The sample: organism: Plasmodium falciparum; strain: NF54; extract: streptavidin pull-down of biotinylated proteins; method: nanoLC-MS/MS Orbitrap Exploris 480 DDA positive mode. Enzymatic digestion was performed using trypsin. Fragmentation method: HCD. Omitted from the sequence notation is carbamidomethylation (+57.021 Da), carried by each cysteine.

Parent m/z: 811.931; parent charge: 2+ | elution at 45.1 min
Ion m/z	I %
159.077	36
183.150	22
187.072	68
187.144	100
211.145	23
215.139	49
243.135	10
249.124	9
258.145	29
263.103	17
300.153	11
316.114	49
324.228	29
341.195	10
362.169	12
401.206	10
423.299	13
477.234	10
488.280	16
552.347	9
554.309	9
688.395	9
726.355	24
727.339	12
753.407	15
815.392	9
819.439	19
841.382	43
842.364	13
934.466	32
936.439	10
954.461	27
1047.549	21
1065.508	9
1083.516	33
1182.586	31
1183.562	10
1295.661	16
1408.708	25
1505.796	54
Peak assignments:
| m/z | ion |
|---|---|
| 488.280 | y4 |
| 688.395 | y6 |
| 819.439 | y7 |
| 934.466 | y8 |
| 1047.549 | y9 |
| 1408.708 | y12 |
| 215.139 | b2 |
| 477.234 | b4 |
| 187.144 | a2 |
| 362.169 | internal-FDV |
Putative peptide: TIFDVLDMSINNIK
Assignment confidence: 0.99
Calculated mass: 1621.8385 Da | Intensity explained: 31% | Measured neutral mass: 1621.847 Da